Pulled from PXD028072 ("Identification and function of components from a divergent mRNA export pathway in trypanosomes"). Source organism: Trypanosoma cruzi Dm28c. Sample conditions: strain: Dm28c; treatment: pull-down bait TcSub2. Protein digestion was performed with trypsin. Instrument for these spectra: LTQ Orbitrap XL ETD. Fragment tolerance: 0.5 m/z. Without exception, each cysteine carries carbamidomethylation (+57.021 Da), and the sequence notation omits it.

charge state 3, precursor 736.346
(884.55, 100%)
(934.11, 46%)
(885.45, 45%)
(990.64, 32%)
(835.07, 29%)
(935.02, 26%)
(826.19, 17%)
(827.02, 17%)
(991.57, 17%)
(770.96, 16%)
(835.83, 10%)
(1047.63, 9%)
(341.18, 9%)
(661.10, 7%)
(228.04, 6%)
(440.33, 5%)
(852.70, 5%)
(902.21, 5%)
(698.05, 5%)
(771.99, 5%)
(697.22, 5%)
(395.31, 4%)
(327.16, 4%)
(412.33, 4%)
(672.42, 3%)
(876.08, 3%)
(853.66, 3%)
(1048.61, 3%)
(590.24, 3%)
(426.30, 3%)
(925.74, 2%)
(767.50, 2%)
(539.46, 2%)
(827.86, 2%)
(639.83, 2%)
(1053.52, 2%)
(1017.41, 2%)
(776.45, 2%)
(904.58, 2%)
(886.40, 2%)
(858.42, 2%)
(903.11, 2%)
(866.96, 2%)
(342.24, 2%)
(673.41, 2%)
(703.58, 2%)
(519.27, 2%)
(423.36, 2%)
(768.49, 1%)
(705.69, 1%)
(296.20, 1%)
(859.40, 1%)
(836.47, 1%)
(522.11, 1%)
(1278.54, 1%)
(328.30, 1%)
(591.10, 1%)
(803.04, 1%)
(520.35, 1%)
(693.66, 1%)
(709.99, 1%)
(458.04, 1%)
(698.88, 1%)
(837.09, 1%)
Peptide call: INLVVQFDM[+15.9949]ASDADSCLHR
ID confidence: confident
Also possible: -
Modified residues: oxidation on M9
Molecular formula: C92H147N27O32S2
Calculated mass: 2206.0147 Da
Matched intensity: 58%
Bonds covered: 9 of 18
Source protein: RNA helicase (TCDM_04204, V5B1V6)
Organism: Trypanosoma cruzi
Observed mass: 2206.016 Da
Peak annotations: 884.55: y15^2, 934.11: y16^2, 990.64: y17^2, 835.07: y14^2, 826.19: y14-H2O^2 or y14-NH3^2, 770.96: y13^2, 1047.63: y18^2, 341.18: b3, 228.04: b2, 440.33: b4, 697.22: y12^2, 412.33: a4, 672.42: y5, 590.24: y15^3, 539.46: b5, 639.83: y11^2, 673.41: y5 iso1, 1278.54: y11